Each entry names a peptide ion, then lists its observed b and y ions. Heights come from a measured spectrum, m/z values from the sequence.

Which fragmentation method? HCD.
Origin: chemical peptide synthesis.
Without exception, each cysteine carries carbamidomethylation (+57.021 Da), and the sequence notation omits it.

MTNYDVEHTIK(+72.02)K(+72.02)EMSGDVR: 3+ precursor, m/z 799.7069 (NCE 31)
175.119	18 [y1]
233.095	24 [b2]
267.138	1 [y5++]
274.187	100 [y2]
332.658	1 [y6++]
347.138	8 [b3]
389.214	2 [y3]
446.236	8 [y4]
495.703	1 [b8++]
497.237	2 [y8++]
510.202	3 [b4]
533.268	29 [y5]
546.227	3 [b9++]
597.295	1 [y9++]
625.229	3 [b5]
664.308	33 [y6]
702.827	1 [b11++]
724.297	1 [b6]
772.891	7 [y12++]
793.351	29 [y7]
802.885	1 [b12++]
837.412	5 [y13++]
853.340	1 [b7]
886.946	4 [y14++]
944.459	15 [y15++]
976.442	1 [b15++]
990.399	1 [b8]
993.467	24 [y8]
1025.991	13 [y16++]
1083.013	18 [y17++]
1091.446	1 [b9]
1133.536	6 [y18++]
1193.583	13 [y9]
1204.530	3 [b10]
1306.667	10 [y10]
1404.646	6 [b11]
1407.715	8 [y11]
1544.774	4 [y12]
1604.762	1 [b12]
1673.816	1 [y13]
1772.885	1 [y14]

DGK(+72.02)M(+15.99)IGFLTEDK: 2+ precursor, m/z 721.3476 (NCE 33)
147.113	10 [y1]
173.056	4 [b2]
262.140	28 [y2]
373.172	100 [b3]
391.182	13 [y3]
492.230	39 [y4]
520.207	23 [b4]
605.314	20 [y5]
633.291	2 [b5]
635.323	4 [y10++]
752.383	12 [y6]
809.404	80 [y7]
837.381	2 [b7]
922.488	46 [y8]
1051.513	3 [b9]
1069.523	28 [y9]

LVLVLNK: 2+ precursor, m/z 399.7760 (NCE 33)
147.113	30 [y1]
213.160	100 [b2]
261.156	79 [y2]
326.244	12 [b3]
374.240	77 [y3]
473.308	30 [y4]
586.392	57 [y5]

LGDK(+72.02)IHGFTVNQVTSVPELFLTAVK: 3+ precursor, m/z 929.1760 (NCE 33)
147.113	3 [y1]
159.113	1 [y3++]
171.113	2 [b2]
246.181	2 [y2]
286.140	3 [b3]
317.218	3 [y3]
418.266	12 [y4]
470.748	1 [b8++]
486.256	6 [b4]
509.303	14 [y9++]
521.272	4 [b9++]
531.350	8 [y5]
558.837	1 [y10++]
570.806	4 [b10++]
599.340	4 [b5]
627.828	13 [b11++]
678.419	8 [y6]
691.857	37 [b12++]
736.399	11 [b6]
741.391	7 [b13++]
791.503	9 [y7]
791.915	2 [b14++]
793.420	4 [b7]
920.545	4 [y8]
933.491	1 [b17++]
940.489	13 [b8]
1017.598	100 [y9]
1041.536	13 [b9]
1116.666	9 [y10]
1140.605	20 [b10]
1203.698	13 [y11]
1254.648	21 [b11]
1304.746	32 [y12]
1382.706	13 [b12]
1403.814	5 [y13]
1481.775	5 [b13]
1669.854	1 [b15]
1768.923	1 [b16]

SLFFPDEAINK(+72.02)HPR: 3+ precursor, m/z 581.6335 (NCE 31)
175.119	3 [y1]
201.123	100 [b2]
272.172	8 [y2]
305.177	1 [y4++]
348.192	3 [b3]
409.231	2 [y3]
418.741	1 [y6++]
454.259	1 [y7++]
518.780	1 [y8++]
576.294	1 [y9++]
609.347	1 [y4]
624.820	9 [y10++]
698.354	1 [y11++]
723.390	3 [y5]
736.364	1 [b12++]
771.889	1 [y12++]
836.474	2 [y6]
907.511	1 [y7]
1036.553	1 [y8]
1151.580	1 [y9]
1248.633	1 [y10]

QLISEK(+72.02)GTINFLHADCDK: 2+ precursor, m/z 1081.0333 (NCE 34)
147.113	13 [y1]
242.150	100 [b2]
262.140	13 [y2]
355.234	51 [b3]
442.266	9 [b4]
571.309	8 [b5]
771.425	7 [b6]
1390.642	12 [y12]

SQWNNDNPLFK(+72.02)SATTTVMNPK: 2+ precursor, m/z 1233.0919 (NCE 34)
147.113	20 [y1]
216.098	65 [b2]
244.166	91 [y2]
358.208	63 [y3]
402.177	9 [b3]
489.249	51 [y4]
525.268	16 [y10++]
588.317	28 [y5]
689.365	26 [y6]
790.413	23 [y7]
891.460	37 [y8]
962.498	30 [y9]
1049.530	100 [y10]
1249.646	64 [y11]
1396.714	50 [y12]
1509.798	11 [y13]
1606.851	58 [y14]
1720.894	12 [y15]